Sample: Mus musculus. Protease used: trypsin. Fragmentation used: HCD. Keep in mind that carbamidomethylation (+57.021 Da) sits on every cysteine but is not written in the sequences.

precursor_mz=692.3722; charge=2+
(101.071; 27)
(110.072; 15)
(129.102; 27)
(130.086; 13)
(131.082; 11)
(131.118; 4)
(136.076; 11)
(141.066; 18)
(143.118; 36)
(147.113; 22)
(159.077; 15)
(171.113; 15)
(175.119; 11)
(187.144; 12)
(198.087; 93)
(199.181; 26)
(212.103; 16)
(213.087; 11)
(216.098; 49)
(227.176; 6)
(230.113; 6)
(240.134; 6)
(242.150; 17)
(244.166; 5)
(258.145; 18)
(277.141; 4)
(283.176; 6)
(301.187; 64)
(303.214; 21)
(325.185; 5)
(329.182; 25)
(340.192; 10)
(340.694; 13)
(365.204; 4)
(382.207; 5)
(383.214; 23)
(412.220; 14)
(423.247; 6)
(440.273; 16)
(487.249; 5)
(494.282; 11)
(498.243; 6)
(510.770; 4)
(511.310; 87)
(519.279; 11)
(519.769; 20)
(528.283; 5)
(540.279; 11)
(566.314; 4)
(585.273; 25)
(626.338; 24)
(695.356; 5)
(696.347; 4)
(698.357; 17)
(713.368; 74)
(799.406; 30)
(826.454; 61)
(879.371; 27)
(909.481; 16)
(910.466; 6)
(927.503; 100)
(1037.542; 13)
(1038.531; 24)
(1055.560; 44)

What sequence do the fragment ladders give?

Precursor neutral mass is 1382.730 Da (m/z 692.3722, charge state 2+).

For the y series, read from the C-terminus and start from water plus a proton (19.018):
y1 147.113: +128.095 = K
y2 303.214: +156.101 = R
y3 440.273: +137.059 = H
y4 511.310: +71.037 = A
y5 626.338: +115.028 = D
y6 713.368: +87.030 = S
y7 826.454: +113.086 = L/I
y8 927.503: +101.049 = T
y9 1055.560: +128.057 = Q
Subtract the last y ion from the whole peptide (MH+): 328.18 = an unassigned stretch

b series, reading in from the N-terminus, initial value a proton (1.007):
b2 159.077: +158.070 = a mass that would fit A + S, or G + T
b3 216.098: +57.021 = G
b4 329.182: +113.084 = L/I

Together the steps give (158.070 Da)GLQTLSDAHRK, with each open stretch written as its mass. Mass does not tell L from I, so L stands for either.

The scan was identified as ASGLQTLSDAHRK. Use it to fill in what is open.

158.070 Da is AS, whose residues add up to 158.069.
Peptide mass: 1382.727 Da (calculated).

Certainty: 99%
Marked peaks: imm Q at 101.071, imm H at 110.072, y1-18 at 129.102, y1-17 at 130.086, a2 at 131.082, b2-18 at 141.066, internal GL-28 at 143.118, y1 at 147.113, b2 at 159.077, internal GL at 171.113, b3-18 at 198.087, internal QT-18 at 212.103, b3 at 216.098, internal QT at 230.113, internal SGL-18 at 240.134, internal LQ at 242.150, internal SGL at 258.145, a4 at 301.187, y2 at 303.214, b4 at 329.182, internal AHR at 365.204, y3-17 at 423.247, y3 at 440.273, y4-17 at 494.282, y4 at 511.310, y9-18(2+) at 519.279, y9-17(2+) at 519.769, y9(2+) at 528.283, b6-18 at 540.279, y5 at 626.338, y6-18 at 695.356, y6-17 at 696.347, y6 at 713.368, y7 at 826.454, y8 at 927.503, y9-18 at 1037.542, y9-17 at 1038.531, y9 at 1055.560